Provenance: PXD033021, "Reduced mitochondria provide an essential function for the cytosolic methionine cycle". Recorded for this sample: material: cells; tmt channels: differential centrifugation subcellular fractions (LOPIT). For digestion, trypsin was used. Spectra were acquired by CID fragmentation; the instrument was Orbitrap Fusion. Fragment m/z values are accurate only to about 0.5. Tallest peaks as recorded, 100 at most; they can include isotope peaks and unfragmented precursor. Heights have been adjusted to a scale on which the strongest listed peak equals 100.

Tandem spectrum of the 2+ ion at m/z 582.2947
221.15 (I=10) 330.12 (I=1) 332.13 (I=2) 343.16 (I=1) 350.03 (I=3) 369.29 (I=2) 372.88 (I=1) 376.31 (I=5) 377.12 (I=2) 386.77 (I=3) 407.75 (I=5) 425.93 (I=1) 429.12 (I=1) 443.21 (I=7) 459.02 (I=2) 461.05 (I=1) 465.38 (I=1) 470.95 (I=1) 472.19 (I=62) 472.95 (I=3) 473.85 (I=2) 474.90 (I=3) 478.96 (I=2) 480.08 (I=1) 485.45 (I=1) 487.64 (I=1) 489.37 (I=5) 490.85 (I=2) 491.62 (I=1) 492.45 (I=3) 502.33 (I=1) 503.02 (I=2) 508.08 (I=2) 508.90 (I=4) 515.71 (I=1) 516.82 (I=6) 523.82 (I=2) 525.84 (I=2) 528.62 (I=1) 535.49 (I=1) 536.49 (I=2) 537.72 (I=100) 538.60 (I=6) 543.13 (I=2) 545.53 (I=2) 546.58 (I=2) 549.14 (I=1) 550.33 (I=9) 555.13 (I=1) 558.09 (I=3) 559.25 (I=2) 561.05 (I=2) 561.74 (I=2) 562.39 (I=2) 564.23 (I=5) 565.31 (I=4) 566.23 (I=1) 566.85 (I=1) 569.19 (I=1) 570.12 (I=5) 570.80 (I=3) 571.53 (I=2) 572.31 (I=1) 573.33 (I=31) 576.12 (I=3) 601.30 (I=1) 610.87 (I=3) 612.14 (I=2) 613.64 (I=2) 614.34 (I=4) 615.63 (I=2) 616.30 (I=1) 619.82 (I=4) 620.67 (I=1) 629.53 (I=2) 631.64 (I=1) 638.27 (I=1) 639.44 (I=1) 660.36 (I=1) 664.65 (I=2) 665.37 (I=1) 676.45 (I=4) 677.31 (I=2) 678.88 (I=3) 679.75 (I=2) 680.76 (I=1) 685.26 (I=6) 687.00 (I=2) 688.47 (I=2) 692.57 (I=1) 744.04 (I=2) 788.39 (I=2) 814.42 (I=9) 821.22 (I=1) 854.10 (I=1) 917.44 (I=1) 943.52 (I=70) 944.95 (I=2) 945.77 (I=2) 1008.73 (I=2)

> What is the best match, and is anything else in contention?
(+229.16)-LAAEAEEMA, probability 0.99

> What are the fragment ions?
m/z 221.15: y2
m/z 350.03: y3
m/z 550.33: y5
m/z 573.33: p-H2O^2+
m/z 614.34: b4
m/z 814.42: b6
m/z 943.52: b7

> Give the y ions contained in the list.
y2, y3 and y5.